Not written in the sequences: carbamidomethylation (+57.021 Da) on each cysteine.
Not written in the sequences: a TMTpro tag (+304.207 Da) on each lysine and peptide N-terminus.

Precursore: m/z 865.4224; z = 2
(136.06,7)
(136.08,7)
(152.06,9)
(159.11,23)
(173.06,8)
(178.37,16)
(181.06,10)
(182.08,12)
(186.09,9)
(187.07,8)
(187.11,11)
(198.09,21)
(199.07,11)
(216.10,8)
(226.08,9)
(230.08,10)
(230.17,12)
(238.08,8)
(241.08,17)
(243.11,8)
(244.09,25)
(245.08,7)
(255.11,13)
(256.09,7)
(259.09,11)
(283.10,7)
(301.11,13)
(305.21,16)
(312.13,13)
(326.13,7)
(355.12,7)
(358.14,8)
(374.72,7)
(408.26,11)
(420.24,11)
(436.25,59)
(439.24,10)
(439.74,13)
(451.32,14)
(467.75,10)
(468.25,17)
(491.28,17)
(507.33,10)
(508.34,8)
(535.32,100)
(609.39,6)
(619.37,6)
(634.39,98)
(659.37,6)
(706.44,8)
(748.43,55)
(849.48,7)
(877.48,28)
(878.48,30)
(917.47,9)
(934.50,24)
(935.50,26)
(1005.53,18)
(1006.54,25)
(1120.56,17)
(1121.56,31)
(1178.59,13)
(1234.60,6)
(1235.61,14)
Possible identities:
1. MVVNEGADGGQSVY | very strong
Chemical formula: C67[13C]7H117N17[15N]2O26S | Explained intensity: 65% | Backbone bonds with an ion: 10 of 13 | Protein match: Adenosine 5'-monophosphoramidase HINT1 (Hint1, P70349) | Location: 96-109 | Protein's organism: Mus musculus | Precursor neutral mass: 1728.830 Da | Peptide ends: one end was not made by the enzyme
Peak assignments: 136.08 [imm. Y], 159.11 [int(SV-CO)], 173.06 [int(DG)], 182.08 [y1], 186.09 [int(GQ)], 187.07 [int(EG)], 187.11 [int(SV)], 198.09 [int(QS-H2O)], 216.10 [int(QS)], 226.08 [int(NE-H2O)], 230.08 [int(DGG)], 243.11 [int(GGQ)], 244.09 [int(NE)], 283.10 [int(NEG-H2O)], 301.11 [int(NEG)], 305.21 [intact tag], 358.14 [int(DGGQ)], 408.26 [a1], 436.25 [b1], 507.33 [a2], 535.32 [b2], 634.39 [b3], 748.43 [b4], 849.48 [a5], 877.48 [b5], 878.48 [b5 M+1], 917.47 [b6-NH3], 934.50 [b6], 935.50 [b6 M+1], 1005.53 [b7], 1120.56 [b8], 1234.60 [b10]

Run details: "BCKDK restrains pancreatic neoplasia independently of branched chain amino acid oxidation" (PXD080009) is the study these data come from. Sampled organism(s): Mus musculus. Sample details: material: pancreas tissue; extract: phosphopeptide enrichment (Fe-NTA). The protease here was trypsin. Instrument: Orbitrap Fusion Lumos, HCD.